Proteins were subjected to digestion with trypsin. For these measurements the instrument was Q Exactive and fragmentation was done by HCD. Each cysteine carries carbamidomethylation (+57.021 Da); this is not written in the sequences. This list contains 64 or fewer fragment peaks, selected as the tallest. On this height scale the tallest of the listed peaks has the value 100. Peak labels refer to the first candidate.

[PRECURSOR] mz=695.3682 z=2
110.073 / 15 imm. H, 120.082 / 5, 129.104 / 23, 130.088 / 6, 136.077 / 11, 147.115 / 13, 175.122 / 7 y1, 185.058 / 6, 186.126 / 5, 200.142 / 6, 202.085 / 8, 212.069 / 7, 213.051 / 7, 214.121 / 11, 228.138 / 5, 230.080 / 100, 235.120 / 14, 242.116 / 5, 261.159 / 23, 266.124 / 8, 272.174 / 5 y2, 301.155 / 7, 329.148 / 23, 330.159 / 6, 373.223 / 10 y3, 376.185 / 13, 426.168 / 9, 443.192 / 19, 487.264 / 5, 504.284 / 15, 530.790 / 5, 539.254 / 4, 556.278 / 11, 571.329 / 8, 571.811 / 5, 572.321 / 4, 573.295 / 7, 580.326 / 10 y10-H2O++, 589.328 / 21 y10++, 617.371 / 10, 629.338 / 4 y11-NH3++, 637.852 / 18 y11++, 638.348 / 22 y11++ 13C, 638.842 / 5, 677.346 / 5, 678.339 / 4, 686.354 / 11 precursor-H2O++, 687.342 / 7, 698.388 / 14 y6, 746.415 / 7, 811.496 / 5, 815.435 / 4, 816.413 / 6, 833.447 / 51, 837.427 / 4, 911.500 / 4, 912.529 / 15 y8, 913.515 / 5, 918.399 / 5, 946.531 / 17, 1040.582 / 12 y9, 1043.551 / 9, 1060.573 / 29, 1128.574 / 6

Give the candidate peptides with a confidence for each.
- DPHQTLPLDTPR: almost certain

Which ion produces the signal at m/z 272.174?
The ion y2 accounts for m/z 272.174: the last 2 residues (PR), charge 1+.